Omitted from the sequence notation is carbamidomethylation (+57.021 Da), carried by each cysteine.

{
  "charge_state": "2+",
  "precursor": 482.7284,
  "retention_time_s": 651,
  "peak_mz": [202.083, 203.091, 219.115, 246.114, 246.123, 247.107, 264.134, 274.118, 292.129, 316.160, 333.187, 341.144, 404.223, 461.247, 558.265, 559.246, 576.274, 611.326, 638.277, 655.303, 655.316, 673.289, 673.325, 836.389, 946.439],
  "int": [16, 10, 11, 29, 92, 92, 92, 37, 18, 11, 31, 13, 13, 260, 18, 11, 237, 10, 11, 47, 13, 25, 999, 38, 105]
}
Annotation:
y7 673.33
y5 461.25
y6 576.27
a2 264.13
y8 836.39
b2-18 274.12
y3 333.19
b2 292.13
y6-18 558.27
int PDGA 341.14
y4 404.22
y7-18 655.32
y6-17 559.25
y3-17 316.16
Match: QYPDGATGR (confidence 0.99)
Modifications: none
Molecular formula: C40H61N13O15
Theoretical neutral mass: 963.4410 Da
Mass error: +1.3 ppm
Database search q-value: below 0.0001
Source protein: Threonine--tRNA ligase (thrS, B8GZS7)
Species: Caulobacter vibrioides
Precursor neutral mass: 963.442 Da
Stretches of unproven order: T7-R9

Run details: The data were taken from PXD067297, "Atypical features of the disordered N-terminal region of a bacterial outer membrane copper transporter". Sample: Caulobacter vibrioides NA1000. Sample details: strain: NA1000; medium: PYE. The protease used was trypsin. The instrument was timsTOF Pro.